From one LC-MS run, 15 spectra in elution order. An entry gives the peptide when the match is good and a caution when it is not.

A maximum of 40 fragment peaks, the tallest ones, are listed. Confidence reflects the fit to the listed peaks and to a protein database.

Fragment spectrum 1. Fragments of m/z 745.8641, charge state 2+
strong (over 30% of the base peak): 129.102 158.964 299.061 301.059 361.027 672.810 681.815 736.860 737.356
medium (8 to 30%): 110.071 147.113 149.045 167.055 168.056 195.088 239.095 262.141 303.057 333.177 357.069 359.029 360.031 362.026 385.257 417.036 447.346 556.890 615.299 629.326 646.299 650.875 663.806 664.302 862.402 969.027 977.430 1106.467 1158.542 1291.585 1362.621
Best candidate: unassigned

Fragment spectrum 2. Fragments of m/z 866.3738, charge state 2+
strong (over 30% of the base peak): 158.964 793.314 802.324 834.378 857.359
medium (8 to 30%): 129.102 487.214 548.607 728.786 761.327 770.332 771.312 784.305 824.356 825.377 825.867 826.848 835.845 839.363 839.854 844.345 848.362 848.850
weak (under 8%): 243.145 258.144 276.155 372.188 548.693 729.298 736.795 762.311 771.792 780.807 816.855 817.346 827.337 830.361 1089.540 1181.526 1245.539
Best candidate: KNEDNAETQKM(+15.99)EEK plus a sodium ion in place of a proton (+21.982 Da), site not determined, probable, 90%
Fragment assignments: 276.155 (y2); 830.361 (y6); 1245.539 (y10); 802.324 (y13^2+); 243.145 (b2); 372.188 (b3); 487.214 (b4); 793.314 (b13^2+); 129.102 (y1-H2O); 258.144 (y2-H2O); 736.795 (y12-NH3^2+); 770.332 (y13-CH4SO^2+); 784.305 (b7-NH3); 834.378 (prec-CH4SO^2+); 857.359 (prec-H2O^2+)

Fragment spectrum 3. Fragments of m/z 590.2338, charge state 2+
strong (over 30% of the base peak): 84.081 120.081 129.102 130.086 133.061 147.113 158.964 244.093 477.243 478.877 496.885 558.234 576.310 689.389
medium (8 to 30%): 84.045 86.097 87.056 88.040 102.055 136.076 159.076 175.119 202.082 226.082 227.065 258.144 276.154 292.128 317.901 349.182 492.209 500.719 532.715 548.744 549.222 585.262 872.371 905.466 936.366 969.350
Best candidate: DQYEQM(+15.99)AEK and a sodium ion in place of a proton (+21.982 Da), position not fixed by the fragments, probable, 90%
Fragment assignments: 147.113 (y1); 276.154 (y2); 936.366 (y7); 532.715 (y8^2+); 244.093 (b2); 129.102 (y1-H2O); 130.086 (y1-NH3); 258.144 (y2-H2O); 872.371 (y7-CH4SO); 500.719 (y8-CH4SO^2+); 226.082 (b2-H2O); 227.065 (b2-NH3); 969.350 (b8-CH4SO); 88.040 (a1); 558.234 (prec-CH4SO^2+); 84.045 (imm E-H2O); 84.081 (imm K-NH3); 102.055 (imm E); 136.076 (imm Y)

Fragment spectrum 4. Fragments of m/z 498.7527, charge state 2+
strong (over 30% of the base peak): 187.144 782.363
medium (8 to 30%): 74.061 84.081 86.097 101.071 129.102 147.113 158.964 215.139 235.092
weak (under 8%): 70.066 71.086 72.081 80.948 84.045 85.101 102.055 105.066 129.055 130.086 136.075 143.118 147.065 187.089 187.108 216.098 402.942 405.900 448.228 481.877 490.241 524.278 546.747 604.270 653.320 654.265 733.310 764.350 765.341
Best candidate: TIEELQNK and a sodium ion in place of a proton (+21.982 Da), position not fixed by the fragments, probable, 90%
Fragment assignments: 147.113 (y1); 653.320 (y5); 782.363 (y6); 448.228 (y7^2+); 215.139 (b2); 129.102 (y1-H2O); 130.086 (y1-NH3); 764.350 (y6-H2O); 765.341 (y6-NH3); 74.061 (a1); 187.144 (a2); 490.241 (prec-NH3^2+); 84.045 (imm E-H2O); 84.081 (imm K-NH3); 86.097 (imm L/I); 101.071 (imm Q); 102.055 (imm E)

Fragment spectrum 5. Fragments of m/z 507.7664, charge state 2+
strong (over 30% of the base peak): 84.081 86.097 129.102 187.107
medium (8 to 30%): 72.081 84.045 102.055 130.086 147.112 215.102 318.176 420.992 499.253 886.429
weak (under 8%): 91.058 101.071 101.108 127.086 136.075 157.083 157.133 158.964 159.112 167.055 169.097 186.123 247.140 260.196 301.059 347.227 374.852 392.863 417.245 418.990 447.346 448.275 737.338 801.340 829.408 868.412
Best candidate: KGYW(+31.99)TSLK, probable, 90%
Calculated monoisotopic mass: 1013.5182 Da
Precursor error: +0.1 ppm
Residues the ladder does not order: Y3-W4
Fragment assignments: 147.112 (y1); 260.196 (y2); 347.227 (y3); 448.275 (y4); 829.408 (y6); 886.429 (y7); 186.123 (b2); 868.412 (b7); 129.102 (y1-H2O); 130.086 (y1-NH3); 169.097 (b2-NH3); 101.108 (a1); 499.253 (prec-NH3^2+); 84.081 (imm K-NH3); 86.097 (imm L/I); 136.075 (imm Y)

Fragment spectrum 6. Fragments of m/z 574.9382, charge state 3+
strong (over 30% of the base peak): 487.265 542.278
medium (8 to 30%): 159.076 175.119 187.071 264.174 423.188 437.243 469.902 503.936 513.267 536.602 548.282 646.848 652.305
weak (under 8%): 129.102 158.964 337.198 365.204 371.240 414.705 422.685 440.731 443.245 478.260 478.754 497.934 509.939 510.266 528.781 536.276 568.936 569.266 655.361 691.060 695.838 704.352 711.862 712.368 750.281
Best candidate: DAEPRT(+79.97)PFSDRPVR, secure, 99%
Calculated monoisotopic mass: 1721.7886 Da
Precursor error: +2.4 ppm
Residues the ladder does not order: D1-A2, P4-R5, P7-F8, S9-D10, P12-V13
Fragment assignments: 175.119 (y1); 371.240 (y3); 264.174 (y4^2+); 365.204 (y6^2+); 487.265 (y8^2+); 704.352 (y11^2+); 469.902 (y11^3+); 187.071 (b2); 569.266 (b5); 750.281 (b6); 712.368 (y6-NH3); 478.260 (y8-H2O^2+); 478.754 (y8-NH3^2+); 528.781 (y9-H3PO4^2+); 655.361 (y11-H3PO4^2+); 695.838 (y11-NH3^2+); 652.305 (b6-H3PO4); 159.076 (a2); 542.278 (prec-H3PO4^3+); 568.936 (prec-H2O^3+)

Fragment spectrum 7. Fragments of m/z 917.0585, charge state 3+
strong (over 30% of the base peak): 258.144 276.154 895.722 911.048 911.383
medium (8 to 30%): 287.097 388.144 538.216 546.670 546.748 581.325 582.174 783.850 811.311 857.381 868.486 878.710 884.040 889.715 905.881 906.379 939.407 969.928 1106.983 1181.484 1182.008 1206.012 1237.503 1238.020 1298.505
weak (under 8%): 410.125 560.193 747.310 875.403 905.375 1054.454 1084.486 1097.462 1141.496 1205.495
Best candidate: DGNTGDIKEEGTLVDEDKGTDM(+15.99)DEK plus a sodium ion in place of a proton (+21.982 Da), site not determined, uncertain, 40%
Fragment assignments: 276.154 (y2); 538.216 (y4); 811.311 (y7); 939.407 (y8); 1298.505 (y11); 1084.486 (y19^2+); 878.710 (y24^3+); 287.097 (b3); 388.144 (b4); 582.174 (b6); 783.850 (b15^2+); 905.881 (b17^2+); 969.928 (b18^2+); 1237.503 (b23^2+); 258.144 (y2-H2O); 875.403 (y8-CH4SO); 747.310 (y13-NH3^2+); 1097.462 (b21-H2O^2+); 895.722 (prec-CH4SO^3+); 911.048 (prec-H2O^3+); 911.383 (prec-NH3^3+); 410.125 (int. NTGD(+21.98)); 906.379 (b17^2+ M+1)

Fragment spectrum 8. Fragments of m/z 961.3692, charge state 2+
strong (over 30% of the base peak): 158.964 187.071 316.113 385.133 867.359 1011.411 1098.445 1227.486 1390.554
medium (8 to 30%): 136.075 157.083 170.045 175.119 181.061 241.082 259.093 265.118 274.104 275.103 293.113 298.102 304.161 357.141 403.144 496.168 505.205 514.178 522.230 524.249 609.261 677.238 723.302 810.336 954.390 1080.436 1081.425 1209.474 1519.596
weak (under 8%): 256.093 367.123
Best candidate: ESGEEYESGSGSNSW(+31.99)ER, probable, 90%
Calculated monoisotopic mass: 1920.7246 Da
Precursor error: -0.4 ppm
Residues the ladder does not order: E1-G3
Fragment assignments: 175.119 (y1); 304.161 (y2); 522.230 (y3); 609.261 (y4); 723.302 (y5); 810.336 (y6); 867.359 (y7); 954.390 (y8); 1011.411 (y9); 1098.445 (y10); 1227.486 (y11); 1390.554 (y12); 1519.596 (y13); 274.104 (b3); 403.144 (b4); 505.205 (y3-NH3); 1080.436 (y10-H2O); 1081.425 (y10-NH3); 1209.474 (y11-H2O); 256.093 (b3-H2O); 385.133 (b4-H2O); 514.178 (b5-H2O); 677.238 (b6-H2O); 187.071 (int. GE); 241.082 (int. EE-H2O); 259.093 (int. EE); 265.118 (int. EY-CO); 275.103 (int. EY-H2O); 293.113 (int. EY); 298.102 (int. GEE-H2O); 316.113 (int. GEE); 136.075 (imm Y)

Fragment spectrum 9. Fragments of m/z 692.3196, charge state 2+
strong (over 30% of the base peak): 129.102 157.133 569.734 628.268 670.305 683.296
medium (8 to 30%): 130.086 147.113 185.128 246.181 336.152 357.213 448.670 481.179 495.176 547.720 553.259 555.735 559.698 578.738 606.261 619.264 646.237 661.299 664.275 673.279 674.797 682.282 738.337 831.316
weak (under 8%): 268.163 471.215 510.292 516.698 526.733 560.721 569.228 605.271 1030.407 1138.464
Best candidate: ALEEANTELEVK and a calcium ion in place of two protons (+37.947 Da), position not fixed by the fragments, uncertain, 40%
Fragment assignments: 147.113 (y1); 246.181 (y2); 185.128 (b2); 1138.464 (b10); 129.102 (y1-H2O); 130.086 (y1-NH3); 357.213 (y3-H2O); 526.733 (y9-H2O^2+); 157.133 (a2)

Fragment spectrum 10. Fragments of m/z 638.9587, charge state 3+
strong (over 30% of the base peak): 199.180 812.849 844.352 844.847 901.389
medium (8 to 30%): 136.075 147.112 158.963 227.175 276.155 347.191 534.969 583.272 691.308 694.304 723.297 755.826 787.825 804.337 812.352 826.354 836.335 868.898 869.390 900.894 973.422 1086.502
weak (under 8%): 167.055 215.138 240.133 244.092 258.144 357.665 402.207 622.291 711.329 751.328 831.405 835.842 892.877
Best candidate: ILNEMRDQ(+0.98)YEQM(+15.99)AEK, probable, 90%
Calculated monoisotopic mass: 1913.8499 Da
Precursor error: +2.3 ppm
Residues the ladder does not order: M5-Y9
Fragment assignments: 147.112 (y1); 276.155 (y2); 347.191 (y3); 622.291 (y5); 751.328 (y6); 723.297 (y11^2+); 787.825 (y12^2+); 844.847 (y13^2+); 901.389 (y14^2+); 227.175 (b2); 711.329 (b11^2+); 258.144 (y2-H2O); 691.308 (y11-CH4SO^2+); 755.826 (y12-CH4SO^2+); 812.849 (y13-CH4SO^2+); 835.842 (y13-H2O^2+); 836.335 (y13-NH3^2+); 869.390 (y14-CH4SO^2+); 892.877 (y14-NH3^2+); 199.180 (a2); 244.092 (int. NE); 136.075 (imm Y)

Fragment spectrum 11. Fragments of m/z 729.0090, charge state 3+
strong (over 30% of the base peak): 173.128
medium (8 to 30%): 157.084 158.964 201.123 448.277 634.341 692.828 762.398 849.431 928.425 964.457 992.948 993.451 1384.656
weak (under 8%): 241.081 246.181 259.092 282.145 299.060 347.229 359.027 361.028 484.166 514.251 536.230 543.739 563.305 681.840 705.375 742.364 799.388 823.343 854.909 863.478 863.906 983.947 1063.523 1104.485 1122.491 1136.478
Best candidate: no confident match

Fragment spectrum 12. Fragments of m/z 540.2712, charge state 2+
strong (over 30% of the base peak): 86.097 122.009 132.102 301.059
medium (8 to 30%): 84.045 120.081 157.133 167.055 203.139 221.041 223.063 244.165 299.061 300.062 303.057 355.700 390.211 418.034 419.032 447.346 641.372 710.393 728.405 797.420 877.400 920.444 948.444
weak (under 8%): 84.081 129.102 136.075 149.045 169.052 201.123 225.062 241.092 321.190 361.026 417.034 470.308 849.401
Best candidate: RISIGGGSC[+45.9877]AI, favoured, 75%
Fragment assignments: 132.102 (y1); 203.139 (y2); 470.308 (b4); 641.372 (b7); 321.190 (b7^2+); 728.405 (b8); 877.400 (b9); 948.444 (b10); 710.393 (b8-H2O); 355.700 (b8-H2O^2+); 849.401 (a9); 920.444 (a10); 201.123 (int. IS); 221.041 (int. C[+45.9877]A); 86.097 (imm L/I)

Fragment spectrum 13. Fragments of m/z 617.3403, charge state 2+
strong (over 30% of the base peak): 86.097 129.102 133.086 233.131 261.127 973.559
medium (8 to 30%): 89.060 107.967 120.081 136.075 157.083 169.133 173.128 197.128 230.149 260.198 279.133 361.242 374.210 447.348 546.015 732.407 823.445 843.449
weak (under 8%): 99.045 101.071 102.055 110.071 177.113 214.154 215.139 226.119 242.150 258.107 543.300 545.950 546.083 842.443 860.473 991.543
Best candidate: M(+15.99)IIQEELTKL, secure, 99%
Calculated monoisotopic mass: 1232.6686 Da
Precursor error: -2.1 ppm
Residues the ladder does not order: M1-I2, E5-L7, K9-L10
Fragment assignments: 260.198 (y2); 361.242 (y3); 732.407 (y6); 860.473 (y7); 973.559 (y8); 261.127 (b2); 374.210 (b3); 843.449 (y7-NH3); 197.128 (b2-CH4SO); 233.131 (a2); 214.154 (int. IQ-CO); 215.139 (int. LT); 230.149 (int. TK); 242.150 (int. IQ); 258.107 (int. QE); 86.097 (imm L/I); 101.071 (imm Q); 102.055 (imm E)

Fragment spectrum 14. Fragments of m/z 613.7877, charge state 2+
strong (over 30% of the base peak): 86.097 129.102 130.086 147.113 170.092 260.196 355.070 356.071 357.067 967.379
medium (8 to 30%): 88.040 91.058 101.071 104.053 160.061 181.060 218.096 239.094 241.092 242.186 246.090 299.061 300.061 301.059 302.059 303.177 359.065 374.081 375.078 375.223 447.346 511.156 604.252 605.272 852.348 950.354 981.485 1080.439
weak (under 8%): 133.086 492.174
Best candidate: NMQDLVEDLK + a sodium ion in place of a proton (+21.982 Da) (site open), probable, 90%
Fragment assignments: 147.113 (y1); 260.196 (y2); 375.223 (y3); 981.485 (y8); 246.090 (b2); 511.156 (b4); 852.348 (b7); 967.379 (b8); 129.102 (y1-H2O); 130.086 (y1-NH3); 242.186 (y2-H2O); 950.354 (b8-NH3); 218.096 (a2); 605.272 (prec-NH3^2+); 86.097 (imm L/I); 88.040 (imm D); 101.071 (imm Q); 104.053 (imm M)

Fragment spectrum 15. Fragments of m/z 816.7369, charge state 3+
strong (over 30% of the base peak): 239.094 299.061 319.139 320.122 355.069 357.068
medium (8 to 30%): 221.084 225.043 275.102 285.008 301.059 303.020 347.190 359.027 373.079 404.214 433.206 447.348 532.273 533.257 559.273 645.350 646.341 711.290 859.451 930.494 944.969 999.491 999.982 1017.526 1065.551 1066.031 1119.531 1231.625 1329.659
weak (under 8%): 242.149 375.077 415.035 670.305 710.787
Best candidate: none found

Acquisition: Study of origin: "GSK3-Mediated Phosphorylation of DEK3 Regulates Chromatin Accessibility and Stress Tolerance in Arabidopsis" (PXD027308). Material from Arabidopsis thaliana was analysed. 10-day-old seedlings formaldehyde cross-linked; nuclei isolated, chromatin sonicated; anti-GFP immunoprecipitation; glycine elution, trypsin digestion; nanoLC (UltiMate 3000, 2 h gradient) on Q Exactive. Conditions of this sample: material: seedling nuclei; time: 10 days old; genotype: DEK3-GFP wild type; treatment: GFP immunoprecipitation; extract: anti-GFP pull-down of cross-linked nuclear extract. The peptides come from proteins digested with trypsin. Instrument: Q Exactive (fragmentation by HCD).